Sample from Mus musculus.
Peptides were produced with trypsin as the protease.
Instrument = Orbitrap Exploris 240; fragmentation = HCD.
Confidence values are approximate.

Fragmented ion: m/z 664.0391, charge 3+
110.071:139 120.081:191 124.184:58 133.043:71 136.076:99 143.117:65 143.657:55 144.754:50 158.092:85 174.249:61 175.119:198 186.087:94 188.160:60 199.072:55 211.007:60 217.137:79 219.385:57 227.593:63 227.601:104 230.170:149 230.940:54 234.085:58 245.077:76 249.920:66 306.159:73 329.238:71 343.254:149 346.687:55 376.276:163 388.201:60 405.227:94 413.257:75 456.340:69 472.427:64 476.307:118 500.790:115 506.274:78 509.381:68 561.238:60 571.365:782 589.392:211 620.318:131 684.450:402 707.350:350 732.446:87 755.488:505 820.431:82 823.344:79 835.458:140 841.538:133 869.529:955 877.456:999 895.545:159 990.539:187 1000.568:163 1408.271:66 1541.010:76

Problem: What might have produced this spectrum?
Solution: [TMT6plex]-ILDIANMLGLSNTVMR (prob. 99%)

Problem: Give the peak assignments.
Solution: y1 at 175.119; y2 at 306.159; y3 at 405.227; y4 at 506.274; y5 at 620.318; y6 at 707.350; y7 at 820.431; y8 at 877.456; y9 at 990.539; b1 at 343.254; b2 at 456.340; b3 at 571.365; b4 at 684.450; b5 at 755.488; b6 at 869.529; b7 at 1000.568; y1-NH3 at 158.092; y3-NH3 at 388.201; a6 at 841.538; int AN at 186.087; whole tag at 230.170

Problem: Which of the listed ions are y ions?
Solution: y1, y2, y3, y4, y5, y6, y7, y8 and y9.